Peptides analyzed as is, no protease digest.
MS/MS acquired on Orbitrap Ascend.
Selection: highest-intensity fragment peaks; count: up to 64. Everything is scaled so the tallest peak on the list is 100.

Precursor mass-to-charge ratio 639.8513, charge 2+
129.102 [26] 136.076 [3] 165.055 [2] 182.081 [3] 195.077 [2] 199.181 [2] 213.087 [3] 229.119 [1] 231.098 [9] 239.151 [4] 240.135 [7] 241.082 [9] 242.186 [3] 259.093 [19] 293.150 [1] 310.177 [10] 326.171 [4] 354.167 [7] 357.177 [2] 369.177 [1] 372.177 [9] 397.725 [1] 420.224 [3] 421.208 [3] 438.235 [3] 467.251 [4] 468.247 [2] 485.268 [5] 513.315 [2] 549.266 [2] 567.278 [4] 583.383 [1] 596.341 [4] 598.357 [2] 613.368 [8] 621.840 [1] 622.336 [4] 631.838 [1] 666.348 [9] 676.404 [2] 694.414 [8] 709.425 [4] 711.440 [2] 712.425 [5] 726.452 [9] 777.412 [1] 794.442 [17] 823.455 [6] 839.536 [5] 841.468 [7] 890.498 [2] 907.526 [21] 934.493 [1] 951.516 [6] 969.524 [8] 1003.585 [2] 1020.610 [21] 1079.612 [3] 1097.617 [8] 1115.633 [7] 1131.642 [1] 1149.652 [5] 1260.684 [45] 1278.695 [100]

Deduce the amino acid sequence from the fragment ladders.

Precursor: m/z 639.8513; charge: 2+; neutral mass: 1277.688 Da.

Start at 19.018 (water plus a proton) and follow the y series from the C-terminus:
y1 182.081: +163.063 = Y
y2 310.177: +128.096 = K
y3 438.235: +128.058 = Q
y4 567.278: +129.043 = E
y5 666.348: +99.070 = V
y6 794.442: +128.094 = K
y7 907.526: +113.084 = L/I
y8 1020.610: +113.084 = L/I
y9 1149.652: +129.042 = E
Last y ion to whole peptide (MH+): 129.04 = E

b ladder as read from the N-terminus, with a proton (1.007) as the base:
b2 259.093: +258.086 = maybe E + E
b3 372.177: +113.084 = L/I
b? 712.425: +340.248 = a stretch of undetermined residues
b? 841.468: +129.043 = E
b? 969.524: +128.056 = Q
b? 1097.617: +128.093 = K
MH+ minus water minus the last b ion: 163.07 = Y

The assignment is EEILKVEQKY, and calculation gives its mass as 1277.687 Da. The masses do not tell L from I, so that choice is not read from the ladders.

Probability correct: 0.99
Fragment annotation:
136.076 → imm Y
182.081 → y1
229.119 → internal VE
231.098 → a2
241.082 → b2-H2O
242.186 → internal LK
259.093 → b2
293.150 → y2-NH3
310.177 → y2
354.167 → b3-H2O
357.177 → internal VEQ
372.177 → b3
397.725 → y6²⁺
420.224 → y3-H2O
421.208 → y3-NH3
438.235 → y3
467.251 → b4-H2O
549.266 → y4-H2O
567.278 → y4
666.348 → y5
694.414 → b6-H2O
712.425 → b6
777.412 → y6-NH3
794.442 → y6
823.455 → b7-H2O
841.468 → b7
890.498 → y7-NH3
907.526 → y7
951.516 → b8-H2O
969.524 → b8
1003.585 → y8-NH3
1020.610 → y8
1079.612 → b9-H2O
1097.617 → b9
1131.642 → y9-H2O
1149.652 → y9
1278.695 → prec